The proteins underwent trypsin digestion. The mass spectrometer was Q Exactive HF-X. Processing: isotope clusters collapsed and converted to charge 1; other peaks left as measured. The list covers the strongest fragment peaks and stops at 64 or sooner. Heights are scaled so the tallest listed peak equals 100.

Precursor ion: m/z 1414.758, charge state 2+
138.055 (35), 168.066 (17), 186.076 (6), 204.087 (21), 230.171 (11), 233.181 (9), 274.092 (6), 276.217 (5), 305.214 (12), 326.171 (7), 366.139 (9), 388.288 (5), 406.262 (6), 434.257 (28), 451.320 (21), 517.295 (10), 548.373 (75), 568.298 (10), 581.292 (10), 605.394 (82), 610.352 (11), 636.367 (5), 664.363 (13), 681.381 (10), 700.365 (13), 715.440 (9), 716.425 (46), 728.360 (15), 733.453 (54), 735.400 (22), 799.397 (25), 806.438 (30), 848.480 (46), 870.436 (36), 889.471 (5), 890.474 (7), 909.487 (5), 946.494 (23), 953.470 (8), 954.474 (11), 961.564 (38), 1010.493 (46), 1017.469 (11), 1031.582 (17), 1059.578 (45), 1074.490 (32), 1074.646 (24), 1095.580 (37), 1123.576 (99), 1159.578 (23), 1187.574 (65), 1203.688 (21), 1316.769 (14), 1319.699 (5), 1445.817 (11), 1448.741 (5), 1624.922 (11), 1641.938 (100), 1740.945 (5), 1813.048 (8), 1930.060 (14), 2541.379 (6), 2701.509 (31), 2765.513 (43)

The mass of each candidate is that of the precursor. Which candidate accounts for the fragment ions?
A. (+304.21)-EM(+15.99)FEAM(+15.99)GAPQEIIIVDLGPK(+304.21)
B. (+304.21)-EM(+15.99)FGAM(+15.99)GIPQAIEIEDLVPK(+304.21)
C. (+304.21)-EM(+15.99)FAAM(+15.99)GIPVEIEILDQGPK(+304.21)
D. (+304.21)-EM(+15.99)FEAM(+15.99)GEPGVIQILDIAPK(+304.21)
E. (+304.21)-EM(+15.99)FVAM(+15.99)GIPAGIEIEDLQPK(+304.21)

Option C, (+304.21)-EM(+15.99)FAAM(+15.99)GIPVEIEILDQGPK(+304.21).

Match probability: 0.99
Annotated peaks: y1 at 451.320 | y2 at 548.373 | y3 at 605.394 | y4 at 733.453 | y5 at 848.480 | y6 at 961.564 | y7 at 1074.646 | y8 at 1203.688 | y9 at 1316.769 | y10 at 1445.817 | y12 at 1641.938 | b1 at 434.257 | b2 at 581.292 | b3 at 728.360 | b4 at 799.397 | b5 at 870.436 | b6 at 1017.469 | b7 at 1074.490 | b8 at 1187.574 | y4-H2O at 715.440 | y4-NH3 at 716.425 | y12-NH3 at 1624.922 | b2-CH4SO at 517.295 | b3-CH4SO at 664.363 | b4-CH4SO at 735.400 | b5-CH4SO at 806.438 | b6-CH4SO at 953.470 | b7-CH4SO at 1010.493 | b8-CH4SO at 1123.576 | b10-CH4SO at 1319.699 | b11-CH4SO at 1448.741 | a1 at 406.262 | a3 at 700.365 | a8 at 1159.578 | PVE internal at 326.171 | PVEIE internal at 568.298 | PVEIEI internal at 681.381 | whole tag at 305.214